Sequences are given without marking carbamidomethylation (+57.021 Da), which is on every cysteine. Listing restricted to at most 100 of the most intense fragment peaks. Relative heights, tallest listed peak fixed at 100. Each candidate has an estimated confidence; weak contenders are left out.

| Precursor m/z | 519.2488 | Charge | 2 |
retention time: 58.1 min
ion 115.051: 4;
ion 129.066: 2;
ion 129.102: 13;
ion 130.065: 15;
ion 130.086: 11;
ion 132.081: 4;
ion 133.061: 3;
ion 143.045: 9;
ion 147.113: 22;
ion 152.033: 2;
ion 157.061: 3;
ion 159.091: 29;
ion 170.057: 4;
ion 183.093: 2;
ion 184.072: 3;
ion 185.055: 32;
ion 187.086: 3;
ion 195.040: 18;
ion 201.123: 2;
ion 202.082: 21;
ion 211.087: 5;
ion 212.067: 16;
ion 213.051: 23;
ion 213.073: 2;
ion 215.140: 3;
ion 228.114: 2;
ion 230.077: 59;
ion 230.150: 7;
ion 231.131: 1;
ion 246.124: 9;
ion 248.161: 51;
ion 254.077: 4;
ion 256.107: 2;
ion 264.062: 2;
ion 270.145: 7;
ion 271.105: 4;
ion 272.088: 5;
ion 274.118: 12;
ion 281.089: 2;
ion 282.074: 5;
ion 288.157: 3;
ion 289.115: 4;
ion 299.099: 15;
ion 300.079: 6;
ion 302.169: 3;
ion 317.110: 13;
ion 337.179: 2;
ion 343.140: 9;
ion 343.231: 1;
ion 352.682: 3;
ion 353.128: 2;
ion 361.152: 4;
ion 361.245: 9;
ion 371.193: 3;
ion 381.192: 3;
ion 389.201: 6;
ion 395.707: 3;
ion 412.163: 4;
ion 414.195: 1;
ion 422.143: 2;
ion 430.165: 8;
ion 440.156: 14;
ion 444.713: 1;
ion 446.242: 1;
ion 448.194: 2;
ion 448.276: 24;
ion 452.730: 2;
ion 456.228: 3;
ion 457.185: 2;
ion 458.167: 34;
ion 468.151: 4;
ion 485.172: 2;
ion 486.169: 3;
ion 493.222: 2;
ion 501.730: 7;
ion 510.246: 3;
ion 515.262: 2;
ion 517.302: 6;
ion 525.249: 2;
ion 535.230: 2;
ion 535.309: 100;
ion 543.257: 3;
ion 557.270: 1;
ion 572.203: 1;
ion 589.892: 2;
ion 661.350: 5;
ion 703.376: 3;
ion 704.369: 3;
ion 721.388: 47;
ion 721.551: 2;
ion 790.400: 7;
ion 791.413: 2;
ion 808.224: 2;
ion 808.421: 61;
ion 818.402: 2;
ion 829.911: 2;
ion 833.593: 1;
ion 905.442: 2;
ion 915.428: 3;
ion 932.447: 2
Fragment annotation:
129.10  y(1)-H2O
130.09  y(1)-NH3
147.11  y(1)
159.09  imm(W)
201.12  internal-SI
202.08  a(2)
212.07  b(2)-H2O
213.05  b(2)-NH3
215.14  internal-IT
230.08  b(2)
230.15  y(2)-H2O
231.13  y(2)-NH3
246.12  internal-SW-CO
248.16  y(2)
256.11  internal-SW-H2O
270.15  internal-SSI-H2O
274.12  internal-SW
288.16  internal-SSI
289.12  a(3)
299.10  b(3)-H2O
302.17  internal-SIT
317.11  b(3)
343.14  internal-SWS-H2O
343.23  y(3)-H2O
352.68  y(6)-NH3++
361.15  internal-SWS
361.25  y(3)
389.20  internal-SSIT
395.71  y(7)-H2O++
448.28  y(4)
452.73  y(8)-H2O++
510.25  p-H2O++
517.30  y(5)-H2O
535.31  y(5)
703.38  y(6)-H2O
721.39  y(6)
808.42  y(7)
905.44  y(8)-NH3
Best match: DNSWSSITK
Match confidence: secure, 99%
Modifications: none
Elemental formula: C44H68N12O17
Calculated mass: 1036.4825 Da
Intensity explained: 68%
Bond coverage: 7 of 8
Source protein: Malate dehydrogenase (RvY_00691, A0A1D1UDN2)
Residues: 210-218
Precursor neutral mass: 1036.483 Da
Order taken from the database: D1-N2

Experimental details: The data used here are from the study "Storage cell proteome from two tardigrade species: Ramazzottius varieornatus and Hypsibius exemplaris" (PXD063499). Organisms in this study: Ramazzottius varieornatus and Hypsibius exemplaris. Sample details: material: storage cells; treatment: starved 48 h. The enzyme used for digestion was trypsin. Mass spectrometer Orbitrap Exploris 480, fragmentation HCD.